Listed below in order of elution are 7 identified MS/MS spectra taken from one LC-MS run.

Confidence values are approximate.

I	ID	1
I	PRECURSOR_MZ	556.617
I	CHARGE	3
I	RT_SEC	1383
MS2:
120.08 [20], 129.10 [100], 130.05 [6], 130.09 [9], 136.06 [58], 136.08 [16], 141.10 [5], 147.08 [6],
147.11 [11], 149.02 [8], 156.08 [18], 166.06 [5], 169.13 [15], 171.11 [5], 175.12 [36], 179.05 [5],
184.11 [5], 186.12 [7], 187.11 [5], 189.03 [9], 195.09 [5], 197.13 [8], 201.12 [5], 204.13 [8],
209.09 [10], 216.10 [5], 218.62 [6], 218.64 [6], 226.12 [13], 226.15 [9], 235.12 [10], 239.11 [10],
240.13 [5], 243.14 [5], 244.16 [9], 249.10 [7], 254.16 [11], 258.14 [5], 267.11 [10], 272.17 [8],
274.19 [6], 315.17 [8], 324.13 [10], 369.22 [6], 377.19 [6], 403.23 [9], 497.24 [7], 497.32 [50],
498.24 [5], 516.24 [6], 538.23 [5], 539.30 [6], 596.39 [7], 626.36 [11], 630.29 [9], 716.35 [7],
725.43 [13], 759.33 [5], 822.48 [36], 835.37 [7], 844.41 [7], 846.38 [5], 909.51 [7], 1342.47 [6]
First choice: NKADSNESPVEPRPK (99%)
Annotated peaks:
ion	m/z
y1	147.11
y2	244.16
y4	497.32
y5	626.36
y6	725.43
y7	822.48
y8	909.51
b2	243.14
b5	516.24
b6	630.29
b7	759.33
y1-H2O	129.10
y1-NH3	130.09
y2-H2O	226.15
y7-NH3++	403.23
b2-NH3	226.12
int KAD	315.17

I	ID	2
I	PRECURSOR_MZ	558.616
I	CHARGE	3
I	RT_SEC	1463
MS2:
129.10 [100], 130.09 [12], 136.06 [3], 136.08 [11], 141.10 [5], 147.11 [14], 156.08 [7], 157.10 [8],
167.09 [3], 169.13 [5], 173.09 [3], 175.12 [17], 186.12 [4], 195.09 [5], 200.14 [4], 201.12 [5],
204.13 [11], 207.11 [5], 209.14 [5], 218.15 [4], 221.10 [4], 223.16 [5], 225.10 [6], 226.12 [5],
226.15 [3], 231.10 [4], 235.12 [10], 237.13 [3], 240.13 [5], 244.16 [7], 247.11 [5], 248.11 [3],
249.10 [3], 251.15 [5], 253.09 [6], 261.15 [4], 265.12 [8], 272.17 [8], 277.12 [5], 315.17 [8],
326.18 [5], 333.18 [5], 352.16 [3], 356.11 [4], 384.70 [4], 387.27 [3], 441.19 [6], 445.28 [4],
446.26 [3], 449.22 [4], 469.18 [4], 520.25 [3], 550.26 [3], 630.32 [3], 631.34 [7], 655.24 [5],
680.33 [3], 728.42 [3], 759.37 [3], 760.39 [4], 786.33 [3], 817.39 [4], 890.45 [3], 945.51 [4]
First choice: GVEEDAKKENGAIEGK (90%)
Annotated peaks:
ion	m/z
y1	147.11
y2	204.13
y3	333.18
y3++	167.09
y4	446.26
y8	817.39
y9	945.51
y14++	759.37
b2	157.10
y1-NH3	130.09
y2-H2O	186.12
y3-H2O	315.17
a2	129.10
int AK	200.14

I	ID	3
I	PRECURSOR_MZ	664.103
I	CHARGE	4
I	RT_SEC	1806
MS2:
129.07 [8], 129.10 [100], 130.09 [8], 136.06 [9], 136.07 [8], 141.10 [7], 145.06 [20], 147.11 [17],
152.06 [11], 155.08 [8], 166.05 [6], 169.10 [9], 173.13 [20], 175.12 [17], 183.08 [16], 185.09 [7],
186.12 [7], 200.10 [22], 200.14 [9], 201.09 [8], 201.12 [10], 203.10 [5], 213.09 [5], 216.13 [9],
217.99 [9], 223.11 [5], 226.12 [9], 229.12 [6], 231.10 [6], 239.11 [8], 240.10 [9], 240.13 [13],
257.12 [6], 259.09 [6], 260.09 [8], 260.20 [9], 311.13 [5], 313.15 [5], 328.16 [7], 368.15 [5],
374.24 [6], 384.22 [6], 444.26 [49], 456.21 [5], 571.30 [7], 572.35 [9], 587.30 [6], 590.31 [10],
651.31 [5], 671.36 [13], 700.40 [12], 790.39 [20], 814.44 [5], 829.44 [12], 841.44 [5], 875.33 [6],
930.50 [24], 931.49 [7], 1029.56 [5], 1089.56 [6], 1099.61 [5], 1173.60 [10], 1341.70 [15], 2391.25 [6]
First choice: AQQQAEEKLASKPASGVTEQKPTAR (99%)
Annotated peaks:
ion	m/z
y1	175.12
y4	444.26
y5	572.35
y6	700.40
y7	829.44
y8	930.50
y9	1029.56
y13	1341.70
y13++	671.36
y16++	814.44
y21++	1099.61
b2	200.10
b3	328.16
b2-NH3	183.08
b3-NH3	311.13
b23-NH3	2391.25
int PASG	313.15
int ASKP	384.22

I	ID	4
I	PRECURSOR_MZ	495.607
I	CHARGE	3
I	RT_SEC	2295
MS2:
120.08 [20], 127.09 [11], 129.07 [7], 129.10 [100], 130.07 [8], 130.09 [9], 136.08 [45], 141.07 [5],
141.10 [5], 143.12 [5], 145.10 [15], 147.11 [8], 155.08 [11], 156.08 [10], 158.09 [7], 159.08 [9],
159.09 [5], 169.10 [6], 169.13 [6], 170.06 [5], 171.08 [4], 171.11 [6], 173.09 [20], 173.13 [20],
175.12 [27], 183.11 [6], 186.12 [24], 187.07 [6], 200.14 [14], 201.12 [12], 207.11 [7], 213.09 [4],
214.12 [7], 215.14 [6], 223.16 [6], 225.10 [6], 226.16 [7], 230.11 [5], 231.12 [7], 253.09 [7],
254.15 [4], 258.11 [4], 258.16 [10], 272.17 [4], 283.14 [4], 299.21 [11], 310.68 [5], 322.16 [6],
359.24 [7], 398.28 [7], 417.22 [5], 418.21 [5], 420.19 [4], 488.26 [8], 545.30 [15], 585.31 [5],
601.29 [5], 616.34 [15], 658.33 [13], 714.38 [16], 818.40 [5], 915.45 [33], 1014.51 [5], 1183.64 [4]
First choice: ATVAKVPSDAGEALR (99%)
Annotated peaks:
ion	m/z
y1	175.12
y3	359.24
y5	545.30
y6	616.34
y8	818.40
y9	915.45
y10	1014.51
b2	173.09
y1-NH3	158.09
b2-H2O	155.08
b3-H2O	254.15
a2	145.10
int VAK	299.21
int VAKV	398.28

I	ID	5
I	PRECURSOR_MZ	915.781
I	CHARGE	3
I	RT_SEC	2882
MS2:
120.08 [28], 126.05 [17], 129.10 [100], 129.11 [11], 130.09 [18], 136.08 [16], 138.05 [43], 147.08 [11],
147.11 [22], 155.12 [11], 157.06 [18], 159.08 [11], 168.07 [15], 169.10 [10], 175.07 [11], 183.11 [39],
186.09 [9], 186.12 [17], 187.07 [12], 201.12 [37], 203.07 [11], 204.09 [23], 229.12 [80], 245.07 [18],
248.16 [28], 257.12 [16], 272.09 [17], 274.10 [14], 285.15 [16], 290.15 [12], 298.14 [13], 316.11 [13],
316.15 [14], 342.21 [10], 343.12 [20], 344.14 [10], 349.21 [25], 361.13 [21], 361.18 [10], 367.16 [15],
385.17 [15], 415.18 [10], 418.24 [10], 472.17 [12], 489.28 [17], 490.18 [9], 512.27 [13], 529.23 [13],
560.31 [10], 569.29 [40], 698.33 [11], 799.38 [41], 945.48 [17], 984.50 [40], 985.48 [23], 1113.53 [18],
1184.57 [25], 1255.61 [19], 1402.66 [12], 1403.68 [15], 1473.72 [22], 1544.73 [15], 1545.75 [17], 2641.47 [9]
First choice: LDSSADEVNAAKAAFAAEGKTEGYTTK (99%)
Annotated peaks:
ion	m/z
y1	147.11
y2	248.16
y3	349.21
y4	512.27
y5	569.29
y5++	285.15
y6	698.33
y7	799.38
y9	984.50
y10	1113.53
y11	1184.57
y12	1255.61
y14	1473.72
y15	1544.73
b2	229.12
b3	316.15
y1-H2O	129.10
y1-NH3	130.09
b3-H2O	298.14
b4-H2O	385.17
a2	201.12
int SS-CO	147.08
int SS-H2O	157.06
int SA	159.08
int SS	175.07
int NA	186.09
int GK	186.12
int AD	187.07
int DS	203.07
int DE	245.07
int NAA	257.12
int SAD	274.10
int AAF	290.15
int ADE	316.11
int AAKA	342.21
int DSSA	361.13
int ADEV	415.18
int KAAF	418.24
imm F	120.08
imm Y	136.08

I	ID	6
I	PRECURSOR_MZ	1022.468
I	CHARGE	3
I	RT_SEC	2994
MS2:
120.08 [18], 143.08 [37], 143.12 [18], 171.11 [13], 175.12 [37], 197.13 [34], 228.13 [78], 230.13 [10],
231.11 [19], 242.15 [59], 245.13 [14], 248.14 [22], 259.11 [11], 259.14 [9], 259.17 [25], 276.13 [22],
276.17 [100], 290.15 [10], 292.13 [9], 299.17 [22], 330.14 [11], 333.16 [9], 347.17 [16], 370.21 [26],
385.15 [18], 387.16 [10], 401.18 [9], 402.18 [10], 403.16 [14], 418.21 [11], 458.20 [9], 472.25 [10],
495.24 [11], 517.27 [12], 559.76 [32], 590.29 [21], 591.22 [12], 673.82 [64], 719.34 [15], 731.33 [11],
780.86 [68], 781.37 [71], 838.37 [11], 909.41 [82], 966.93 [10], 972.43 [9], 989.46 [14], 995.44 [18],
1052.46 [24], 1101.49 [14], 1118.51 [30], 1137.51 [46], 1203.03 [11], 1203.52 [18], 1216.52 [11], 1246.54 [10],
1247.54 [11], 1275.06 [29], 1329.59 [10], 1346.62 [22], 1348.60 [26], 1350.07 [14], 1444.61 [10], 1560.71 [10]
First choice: AAVQFGSMGLNGDAADVDIDENRENAETR (99%)
Annotated peaks:
ion	m/z
y1	175.12
y2	276.17
y5	590.29
y6	719.34
y8++	495.24
y9	1118.51
y9++	559.76
y11	1346.62
y11++	673.82
y12++	731.33
y13	1560.71
y13++	780.86
y14++	838.37
y16++	909.41
y17++	966.93
y18++	995.44
y19++	1052.46
y21++	1137.51
y22++	1203.03
y23++	1246.54
y24++	1275.06
y25++	1348.60
b2	143.08
b3	242.15
b4	370.21
b5	517.27
y2-NH3	259.14
y9-NH3	1101.49
y10-NH3	1216.52
y11-NH3	1329.59
y12-NH3	1444.61
int AV-CO	143.12
int AV	171.11
int VQ	228.13
int QF-CO	248.14
int QF	276.13
int FGS	292.13
int AVQ	299.17
int QFG	333.16
imm F	120.08
y13++ M+1	781.37
y22++ M+1	1203.52

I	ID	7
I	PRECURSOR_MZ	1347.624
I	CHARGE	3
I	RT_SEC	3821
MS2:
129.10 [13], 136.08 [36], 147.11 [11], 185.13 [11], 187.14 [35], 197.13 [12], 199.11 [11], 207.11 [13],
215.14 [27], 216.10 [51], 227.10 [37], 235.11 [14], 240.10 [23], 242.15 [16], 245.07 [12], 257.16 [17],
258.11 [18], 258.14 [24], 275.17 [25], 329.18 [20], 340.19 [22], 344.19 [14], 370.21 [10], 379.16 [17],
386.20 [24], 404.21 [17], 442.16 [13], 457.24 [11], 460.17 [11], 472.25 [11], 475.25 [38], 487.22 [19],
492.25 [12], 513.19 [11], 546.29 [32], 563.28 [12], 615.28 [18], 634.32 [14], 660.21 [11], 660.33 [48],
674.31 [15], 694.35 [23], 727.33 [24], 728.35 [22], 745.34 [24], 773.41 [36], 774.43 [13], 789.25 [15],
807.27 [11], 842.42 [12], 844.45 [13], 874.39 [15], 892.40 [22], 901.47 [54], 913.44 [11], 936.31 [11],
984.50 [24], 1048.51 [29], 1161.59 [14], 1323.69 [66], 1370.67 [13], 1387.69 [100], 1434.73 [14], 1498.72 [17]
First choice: TIEQSDAFGDEDQDEVLAAYSQLQPEIM[+15.9949]GALNAAEQK (99%)
Annotated peaks:
ion	m/z
y1	147.11
y2	275.17
y3	404.21
y4	475.25
y5	546.29
y6	660.33
y7	773.41
y8	844.45
y9	901.47
y10	1048.51
y11	1161.59
y13	1387.69
y13++	694.35
b2	215.14
b3	344.19
b7	745.34
b8	892.40
y1-H2O	129.10
y2-H2O	257.16
y2-NH3	258.14
y3-H2O	386.20
y4-H2O	457.24
y10-CH4SO	984.50
y13-CH4SO	1323.69
y13-NH3	1370.67
y14-NH3	1498.72
b2-H2O	197.13
b7-H2O	727.33
b8-H2O	874.39
a2	187.14
int LA	185.13
int PE-CO	199.11
int AY-CO	207.11
int QS	216.10
int PE	227.10
int AY	235.11
int EQ-H2O	240.10
int QL	242.15
int DE	245.07
int EQ	258.11
int SQL	329.18
int PEI	340.19
int QLQ	370.21
int YSQ	379.16
int EQSD	460.17
int PEIM[+15.9949]	487.22
int YSQL	492.25
int PEIM[+15.9949]GA	615.28
imm Y	136.08

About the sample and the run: Conditions of this sample: material: conidial surface peptides (trypsin shaving); medium: potato dextrose agar. The peptides come from proteins digested with trypsin. Measurements were performed with Q Exactive HF as the instrument.